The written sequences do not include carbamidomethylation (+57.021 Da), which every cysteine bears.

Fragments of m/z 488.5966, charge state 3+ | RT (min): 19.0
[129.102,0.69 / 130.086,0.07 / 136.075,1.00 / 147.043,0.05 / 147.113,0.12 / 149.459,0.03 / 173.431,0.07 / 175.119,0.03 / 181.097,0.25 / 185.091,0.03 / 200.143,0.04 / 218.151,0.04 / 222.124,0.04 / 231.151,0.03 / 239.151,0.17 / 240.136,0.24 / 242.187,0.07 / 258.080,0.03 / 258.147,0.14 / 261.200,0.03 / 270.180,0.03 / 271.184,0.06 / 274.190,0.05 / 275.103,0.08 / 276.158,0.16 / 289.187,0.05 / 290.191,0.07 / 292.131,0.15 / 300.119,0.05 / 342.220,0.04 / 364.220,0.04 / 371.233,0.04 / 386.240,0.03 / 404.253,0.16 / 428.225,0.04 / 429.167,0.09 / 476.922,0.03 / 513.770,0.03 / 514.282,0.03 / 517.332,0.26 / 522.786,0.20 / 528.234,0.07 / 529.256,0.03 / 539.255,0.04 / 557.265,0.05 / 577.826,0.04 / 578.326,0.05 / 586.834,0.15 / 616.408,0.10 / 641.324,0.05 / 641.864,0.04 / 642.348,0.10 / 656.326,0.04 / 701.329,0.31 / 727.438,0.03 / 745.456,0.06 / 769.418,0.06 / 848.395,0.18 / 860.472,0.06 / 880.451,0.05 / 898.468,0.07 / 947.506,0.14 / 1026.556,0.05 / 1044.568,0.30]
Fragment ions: 147.11 = y1 +K, 276.16 = y2 +E, 404.25 = y3 +K, 517.33 = y4 +L, 616.41 = y5 +V, 745.46 = y6 +E, 860.47 = y7 +D, 947.51 = y8 +S, 1044.57 = y9 +P, 522.79 = y9++, 586.83 = y10++ +K, 292.13 = b2 +YQ, 848.40 = b7, 129.10 = y1-H2O, 130.09 = y1-NH3, 258.15 = y2-H2O, 386.24 = y3-H2O, 727.44 = y6-H2O, 364.22 = y6-H2O++, 1026.56 = y9-H2O, 513.77 = y9-H2O++, 514.28 = y9-NH3++, 577.83 = y10-H2O++, 578.33 = y10-NH3++, 641.86 = y11-H2O++, 642.35 = y11-NH3++, 275.10 = b2-NH3, 701.33 = b6-H2O, 242.19 = internal LK, 300.12 = internal PSD, 371.23 = internal LKE, 429.17 = internal PSDE, 528.23 = internal PSDEV, 136.08 = imm(Y)
Suggested sequence: YQKPSDEVLKEK
Confidence: 0.99
Modified residues: none | Precursor error: +0.8 ppm | Share of listed intensity explained: 73% | Bond coverage: 10 of 11 | Protein: Multifunctional fusion protein (msrB, D5RDT2) | Location: 350-361 | Order taken from the database: Y1-Q2

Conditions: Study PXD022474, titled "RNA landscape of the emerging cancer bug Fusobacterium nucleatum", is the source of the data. Organism of origin: Fusobacterium nucleatum subsp. nucleatum ATCC 23726. Sample details: strain: ATCC 23726. Proteins were subjected to digestion with trypsin. Which instrument and fragmentation? Orbitrap Fusion and HCD.